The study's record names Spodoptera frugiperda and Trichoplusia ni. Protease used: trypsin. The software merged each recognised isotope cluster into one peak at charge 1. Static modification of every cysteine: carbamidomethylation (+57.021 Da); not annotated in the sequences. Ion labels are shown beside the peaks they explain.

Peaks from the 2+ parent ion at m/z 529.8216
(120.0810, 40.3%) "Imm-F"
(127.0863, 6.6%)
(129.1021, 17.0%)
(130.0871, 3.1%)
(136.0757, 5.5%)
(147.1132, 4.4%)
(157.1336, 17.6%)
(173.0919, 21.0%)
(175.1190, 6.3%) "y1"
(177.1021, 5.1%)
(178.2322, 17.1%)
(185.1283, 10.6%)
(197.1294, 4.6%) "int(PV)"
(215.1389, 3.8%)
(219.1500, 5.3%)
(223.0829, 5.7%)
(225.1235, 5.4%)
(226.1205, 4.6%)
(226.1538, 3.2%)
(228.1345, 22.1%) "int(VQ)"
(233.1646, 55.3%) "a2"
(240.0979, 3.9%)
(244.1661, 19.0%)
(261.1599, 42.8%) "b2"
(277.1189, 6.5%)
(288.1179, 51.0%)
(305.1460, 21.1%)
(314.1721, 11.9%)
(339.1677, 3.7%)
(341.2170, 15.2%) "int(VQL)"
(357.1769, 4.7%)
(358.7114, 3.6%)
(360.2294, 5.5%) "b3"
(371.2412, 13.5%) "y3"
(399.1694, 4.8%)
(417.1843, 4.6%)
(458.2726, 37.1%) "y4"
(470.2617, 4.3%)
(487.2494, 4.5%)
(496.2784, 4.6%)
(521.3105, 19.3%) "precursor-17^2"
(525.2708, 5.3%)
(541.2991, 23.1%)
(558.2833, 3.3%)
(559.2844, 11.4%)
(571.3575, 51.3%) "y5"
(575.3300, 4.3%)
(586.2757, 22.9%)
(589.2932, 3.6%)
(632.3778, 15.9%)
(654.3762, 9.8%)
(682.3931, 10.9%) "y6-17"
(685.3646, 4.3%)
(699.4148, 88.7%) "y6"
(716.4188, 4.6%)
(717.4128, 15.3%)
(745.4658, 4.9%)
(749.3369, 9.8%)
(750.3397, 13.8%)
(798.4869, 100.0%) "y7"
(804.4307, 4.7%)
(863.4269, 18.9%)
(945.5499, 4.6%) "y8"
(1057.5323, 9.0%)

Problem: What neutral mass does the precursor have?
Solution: The neutral mass is 1057.629 Da, from (m/z − 1.00728) × 2.

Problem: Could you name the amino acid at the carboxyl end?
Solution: R = arginine.

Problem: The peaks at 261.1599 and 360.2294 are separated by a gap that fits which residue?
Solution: Observed 99.0695, residue mass 99.0684, matched to valine (V).

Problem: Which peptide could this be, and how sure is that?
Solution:
1) LFVQLSPVR	99%

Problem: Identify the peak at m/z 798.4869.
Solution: Identity of m/z 798.4869: y7 - the last 7 residues (VQLSPVR), charge 1+.

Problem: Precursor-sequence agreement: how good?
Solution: The theoretical value, m/z 529.8215, yields a relative error of +0.2 ppm.

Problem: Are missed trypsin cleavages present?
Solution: None.

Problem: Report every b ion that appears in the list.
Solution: b2 and b3.